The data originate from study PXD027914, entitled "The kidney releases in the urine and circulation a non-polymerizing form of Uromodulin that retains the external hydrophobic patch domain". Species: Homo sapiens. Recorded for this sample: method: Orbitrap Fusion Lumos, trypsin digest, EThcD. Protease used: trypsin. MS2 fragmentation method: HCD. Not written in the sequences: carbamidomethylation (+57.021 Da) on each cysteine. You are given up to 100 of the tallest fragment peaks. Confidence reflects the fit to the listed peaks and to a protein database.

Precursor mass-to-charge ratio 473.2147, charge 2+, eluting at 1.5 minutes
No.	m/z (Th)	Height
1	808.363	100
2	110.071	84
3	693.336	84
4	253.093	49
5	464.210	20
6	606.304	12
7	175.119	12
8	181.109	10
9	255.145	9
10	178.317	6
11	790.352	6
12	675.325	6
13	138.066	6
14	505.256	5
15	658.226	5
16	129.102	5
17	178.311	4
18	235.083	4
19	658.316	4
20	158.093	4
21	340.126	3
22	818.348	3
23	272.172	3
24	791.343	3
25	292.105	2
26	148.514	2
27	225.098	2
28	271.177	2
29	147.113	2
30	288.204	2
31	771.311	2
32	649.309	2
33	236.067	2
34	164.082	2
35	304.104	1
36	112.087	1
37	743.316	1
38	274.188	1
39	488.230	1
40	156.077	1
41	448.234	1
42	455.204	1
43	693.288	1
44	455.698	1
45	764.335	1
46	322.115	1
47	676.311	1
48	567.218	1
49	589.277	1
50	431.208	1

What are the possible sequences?
1) HN(deam)STGCLR: secure

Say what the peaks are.
imm(H) (110.071); imm(R-NH3) (112.087); y1-NH3 (158.093); y1 (175.119); a2 (225.098); b2-H2O (235.083); b2-NH3 (236.067); b2 (253.093); y2-NH3 (271.177); y2 (288.204); b3-H2O (322.115); b3 (340.126); y3-NH3 (431.208); y3 (448.234); precursor-H2O^2+ (464.210); y4-NH3 (488.230); y4 (505.256); y5-NH3 (589.277); y5 (606.304); b6 (658.226); y6-H2O (675.325); y6-NH3 (676.311); y6 (693.336); a7 (743.316); b7 (771.311); y7-H2O (790.352); y7-NH3 (791.343); y7 (808.363)

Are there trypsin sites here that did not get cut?
No, none.

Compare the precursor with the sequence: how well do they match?
The calculated value is m/z 473.2140, and the resulting error is +1.5 ppm.

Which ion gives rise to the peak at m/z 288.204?
At m/z 288.204 the ion is y2, which denotes the last 2 residues (LR), charge 1+.

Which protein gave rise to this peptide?
Clusterin (CLU, P10909), residues 290 to 297.